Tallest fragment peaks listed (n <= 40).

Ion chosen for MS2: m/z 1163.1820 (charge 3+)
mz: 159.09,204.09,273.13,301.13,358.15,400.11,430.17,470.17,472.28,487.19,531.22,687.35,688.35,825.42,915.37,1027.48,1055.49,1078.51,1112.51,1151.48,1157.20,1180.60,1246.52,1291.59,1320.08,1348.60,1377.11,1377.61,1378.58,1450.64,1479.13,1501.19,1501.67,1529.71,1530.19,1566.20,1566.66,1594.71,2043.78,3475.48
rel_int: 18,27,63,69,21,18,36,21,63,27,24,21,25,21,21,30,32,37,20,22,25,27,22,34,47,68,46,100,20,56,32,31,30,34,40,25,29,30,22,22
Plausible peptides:
  NWETGFGGPGSSSNPC(+57.02)SQTYH(+57.02)GPSIHSEPEVK (very low, 35%)
  none of these (moderate, 65%)
Observed mass: 3486.524 Da
Fragment ions: 472.28 [y4] | 688.35 [y6] | 825.42 [y7] | 687.35 [y12^2] | 1055.49 [y18^2] | 1112.51 [y19^2] | 1320.08 [y24^2] | 1348.60 [y25^2] | 1377.11 [y26^2] | 1450.64 [y27^2] | 301.13 [b2] | 430.17 [b3] | 531.22 [b4] | 1378.58 [b14] | 1246.52 [b13-H2O] | 273.13 [a2] | 358.15 [int(YH(+57.02))] | 159.09 [imm(W)] | 1377.61 [y26^2+i]

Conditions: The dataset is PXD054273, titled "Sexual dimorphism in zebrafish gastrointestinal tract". Organism(s): Danio rerio. Sample details: material: gastrointestinal tract. The digesting enzyme was trypsin. MS2 spectra: HCD, acquired on Q Exactive HF.